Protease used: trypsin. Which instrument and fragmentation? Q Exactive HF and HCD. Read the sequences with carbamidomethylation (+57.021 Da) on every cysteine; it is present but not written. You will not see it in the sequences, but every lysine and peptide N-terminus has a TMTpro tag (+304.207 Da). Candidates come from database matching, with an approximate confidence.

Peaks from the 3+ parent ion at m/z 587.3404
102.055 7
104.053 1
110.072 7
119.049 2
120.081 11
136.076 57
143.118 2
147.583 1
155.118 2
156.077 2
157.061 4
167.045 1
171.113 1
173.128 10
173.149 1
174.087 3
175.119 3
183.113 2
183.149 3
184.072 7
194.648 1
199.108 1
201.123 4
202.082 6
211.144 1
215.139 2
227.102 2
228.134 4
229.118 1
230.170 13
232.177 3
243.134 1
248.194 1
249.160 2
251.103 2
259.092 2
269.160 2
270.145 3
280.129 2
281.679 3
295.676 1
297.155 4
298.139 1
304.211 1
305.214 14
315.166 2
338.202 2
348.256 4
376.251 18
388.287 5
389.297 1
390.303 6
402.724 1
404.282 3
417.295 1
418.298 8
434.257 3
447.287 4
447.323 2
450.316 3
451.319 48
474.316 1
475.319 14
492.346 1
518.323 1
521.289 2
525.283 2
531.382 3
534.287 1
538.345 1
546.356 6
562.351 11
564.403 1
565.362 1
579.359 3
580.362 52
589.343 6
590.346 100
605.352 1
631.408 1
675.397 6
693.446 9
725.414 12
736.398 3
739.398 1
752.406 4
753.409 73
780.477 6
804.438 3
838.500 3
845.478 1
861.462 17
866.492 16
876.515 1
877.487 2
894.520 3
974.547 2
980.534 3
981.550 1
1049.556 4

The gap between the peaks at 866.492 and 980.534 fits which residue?
The difference is 114.042, which corresponds to asparagine (N), residue mass 114.043.

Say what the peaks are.
y1 = 451.319 | y2 = 580.362 | y3 = 693.446 | y4 = 780.477 | y5 = 894.520 | b1 = 376.251 | b2 = 475.319 | b3 = 590.346 | b4 = 753.409 | b5 = 866.492 | b6 = 980.534 | y2-H2O²⁺ = 281.679 | y5-H2O = 876.515 | y5-NH3 = 877.487 | b7-H2O = 1049.556 | a1 = 348.256 | a2 = 447.323 | a3 = 562.351 | a4 = 725.414 | a5 = 838.500 | internal SL-CO = 173.128 | internal NS-CO = 174.087 | internal SL-H2O = 183.113 | internal NS-H2O = 184.072 | internal SL = 201.123 | internal NS = 202.082 | internal LE-CO = 215.139 | internal LN = 228.134 | internal LE = 243.134 | internal LNS-H2O = 297.155 | internal LNS = 315.166 | immonium E = 102.055 | immonium Y = 136.076 | cleaved tag = 305.214

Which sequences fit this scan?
{"AVDYLNSLEK": "very high, 99%"}

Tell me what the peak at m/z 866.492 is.
Identity of m/z 866.492: b5 - the first 5 residues (AVDYL), charge 1+.

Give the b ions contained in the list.
b1, b2, b3, b4, b5 and b6.

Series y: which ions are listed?
y1, y2, y3, y4 and y5.